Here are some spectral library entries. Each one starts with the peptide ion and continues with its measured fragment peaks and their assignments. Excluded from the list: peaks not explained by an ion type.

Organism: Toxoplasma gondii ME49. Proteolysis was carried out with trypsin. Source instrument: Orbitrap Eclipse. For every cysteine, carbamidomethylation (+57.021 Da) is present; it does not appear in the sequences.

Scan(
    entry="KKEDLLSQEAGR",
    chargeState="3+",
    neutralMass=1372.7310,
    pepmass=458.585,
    mz_values=[129.102, 158.092, 175.119, 232.140, 271.639, 285.168, 303.178, 345.140, 432.221, 501.269, 543.250, 560.276, 614.353, 630.289, 647.313, 727.423],
    intensity_values=[31, 12, 55, 20, 13, 13, 48, 11, 64, 13, 19, 100, 37, 15, 96, 9],
    assignment=["b2++", "y1-NH3+", "y1+", "y2+", "y5-H2O++", "y3-H2O+", "y3+", "int(SQE)", "y4+", "b4+", "y5-NH3+", "y5+", "b5+", "y6-NH3+", "y6+", "b6+"]
)
Reliability: secure

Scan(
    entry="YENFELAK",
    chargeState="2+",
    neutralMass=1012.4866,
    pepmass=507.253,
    mz_values=[84.044, 84.080, 86.096, 102.055, 120.080, 129.102, 130.086, 136.075, 147.113, 218.150, 262.118, 265.118, 277.118, 293.114, 331.234, 390.200, 391.161, 460.277, 504.248, 607.343, 721.388, 832.418, 850.431],
    intensity_values=[3, 7, 19, 6, 8, 10, 4, 100, 10, 9, 10, 34, 3, 12, 11, 3, 15, 6, 4, 8, 36, 6, 23],
    assignment=["immonium E-H2O", "immonium K-NH3", "immonium L/I", "immonium E", "immonium F", "y1-H2O+", "y1-NH3+", "immonium Y", "y1+", "y2+", "int(NF)", "a2+", "int(FE)", "b2+", "y3+", "int(FEL)", "int(ENF)", "y4+", "int(NFEL)", "y5+", "y6+", "y7-H2O+", "y7+"]
)
Reliability: secure

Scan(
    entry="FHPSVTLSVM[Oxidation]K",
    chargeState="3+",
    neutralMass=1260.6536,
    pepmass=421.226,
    mz_values=[110.071, 120.081, 129.102, 130.086, 147.113, 157.097, 159.113, 167.081, 185.092, 187.108, 187.144, 201.123, 215.139, 230.150, 235.119, 247.111, 257.140, 266.150, 276.138, 284.161, 285.135, 294.148, 329.218, 334.143, 339.181, 382.187, 385.207, 393.217, 416.250, 451.209, 469.219, 480.249, 529.333, 540.290, 550.277, 568.287, 593.331, 630.380, 651.323, 669.335, 694.377],
    intensity_values=[14, 16, 16, 5, 9, 5, 15, 5, 11, 9, 17, 3, 4, 26, 6, 4, 15, 7, 7, 8, 100, 44, 8, 6, 3, 5, 9, 15, 48, 11, 15, 55, 18, 5, 22, 12, 18, 8, 23, 13, 6],
    assignment=["immonium H", "immonium F", "y1-H2O+", "y1-NH3+", "y1+", "int(PS-CO)", "int(SV-CO)", "int(PS-H2O)", "int(PS)", "int(SV)", "int(TL-CO)", "int(VT)", "int(TL)", "y2-CH4SO+", "int(HP)", "int(VM[Oxidation])", "a2+", "int(PSV-H2O)", "y2-H2O+", "int(PSV)", "b2+", "y2+", "y3-CH4SO+", "int(SVM[Oxidation])", "y6-NH3++", "b3+", "int(PSVT)", "y3+", "y4-CH4SO+", "b4-H2O+", "b4+", "y4+", "y5-CH4SO+", "a5+", "b5-H2O+", "b5+", "y5+", "y6-CH4SO+", "b6-H2O+", "b6+", "y6+"]
)
Reliability: secure

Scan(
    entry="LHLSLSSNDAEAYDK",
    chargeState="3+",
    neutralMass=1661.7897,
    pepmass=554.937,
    mz_values=[129.102, 130.086, 136.076, 147.112, 251.150, 262.143, 364.234, 425.203, 433.254, 496.242, 564.355, 625.288, 696.321, 811.346],
    intensity_values=[72, 49, 47, 83, 92, 63, 53, 80, 29, 100, 48, 83, 75, 46],
    assignment=["y1-H2O+", "y1-NH3+", "immonium Y", "y1+", "b2+", "y2+", "b3+", "y3+", "b4-H2O+", "y4+", "b5+", "y5+", "y6+", "y7+"]
)
Reliability: secure

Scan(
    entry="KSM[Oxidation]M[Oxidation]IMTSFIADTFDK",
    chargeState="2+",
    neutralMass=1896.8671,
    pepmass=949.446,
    mz_values=[120.080, 129.102, 130.085, 147.113, 262.141, 409.207, 446.207, 510.256, 625.290, 696.321, 942.397, 1026.493, 1043.515, 1144.552, 1275.584],
    intensity_values=[92, 100, 32, 56, 69, 45, 22, 83, 49, 41, 24, 42, 47, 51, 63],
    assignment=["immonium F", "y1-H2O+", "y1-NH3+", "y1+", "y2+", "y3+", "b4-CH4SO+", "y4+", "y5+", "y6+", "b8+", "y9-NH3+", "y9+", "y10+", "y11+"]
)
Reliability: probable
Other possibilities: KSMM[Oxidation]IM[Oxidation]TSFIADTFDK [outside chance]; KSM[Oxidation]MIM[Oxidation]TSFIADTFDK [outside chance]

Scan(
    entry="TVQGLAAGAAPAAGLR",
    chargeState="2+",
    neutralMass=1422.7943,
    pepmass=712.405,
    mz_values=[101.071, 173.128, 175.119, 186.087, 201.123, 228.134, 285.158, 299.172, 311.176, 329.184, 368.195, 370.208, 386.205, 471.291, 481.273, 499.289, 552.310, 584.354, 623.357, 655.390, 726.429, 783.450, 854.487, 925.524, 1038.606, 1095.628, 1206.658, 1223.683],
    intensity_values=[8, 17, 12, 6, 14, 4, 3, 13, 3, 6, 6, 4, 10, 7, 7, 5, 6, 25, 4, 23, 19, 91, 94, 100, 17, 44, 5, 11],
    assignment=["immonium Q", "a2+", "y1+", "int(QG)", "b2+", "int(VQ)", "int(VQG)", "int(QGL)", "b3-H2O+", "b3+", "b4-H2O+", "int(QGLA)", "b4+", "a5+", "b5-H2O+", "b5+", "b6-H2O+", "y6+", "b7-H2O+", "y7+", "y8+", "y9+", "y10+", "y11+", "y12+", "y13+", "y14-NH3+", "y14+"]
)
Reliability: secure